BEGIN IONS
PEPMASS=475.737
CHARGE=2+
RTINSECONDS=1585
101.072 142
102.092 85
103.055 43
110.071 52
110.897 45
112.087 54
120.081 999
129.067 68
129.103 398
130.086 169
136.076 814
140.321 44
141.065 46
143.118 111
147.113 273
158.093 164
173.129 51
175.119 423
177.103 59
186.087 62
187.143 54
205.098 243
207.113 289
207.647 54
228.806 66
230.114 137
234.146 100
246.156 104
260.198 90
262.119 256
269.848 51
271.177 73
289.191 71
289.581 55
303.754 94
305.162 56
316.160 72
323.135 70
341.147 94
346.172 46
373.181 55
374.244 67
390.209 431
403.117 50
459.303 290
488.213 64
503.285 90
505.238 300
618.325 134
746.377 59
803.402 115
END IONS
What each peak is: 175.119: y1 +R; 246.156: y2 +A; 390.209: y4 +GS; 505.238: y5 +D; 618.325: y6 +L; 746.377: y8 +GA; 803.402: y9 +G; 205.098: b2 +FG; 262.119: b3 +G; 158.093: y1-NH3; 316.160: y3-NH3; 373.181: y4-NH3; 488.213: y5-NH3; 177.103: a2; 101.072: GA-CO internal; 129.067: GA internal; 186.087: GGA internal; 112.087: immonium R-NH3; 120.081: immonium F
Possible sequences:
#1 FGGALDGSAR, firm, 99%
PTMs: none | Elemental formula: C40H63N13O14 | Theoretical neutral mass: 949.4617 Da | Intensity explained: 49% | Neutral mass: 949.459 Da

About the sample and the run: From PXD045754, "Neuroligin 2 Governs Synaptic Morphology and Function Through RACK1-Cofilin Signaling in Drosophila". Sample organism: Drosophila melanogaster. Sample conditions: extract: affinity pull-down. Proteolysis: trypsin. Note that the data were acquired on Q Exactive with HCD fragmentation.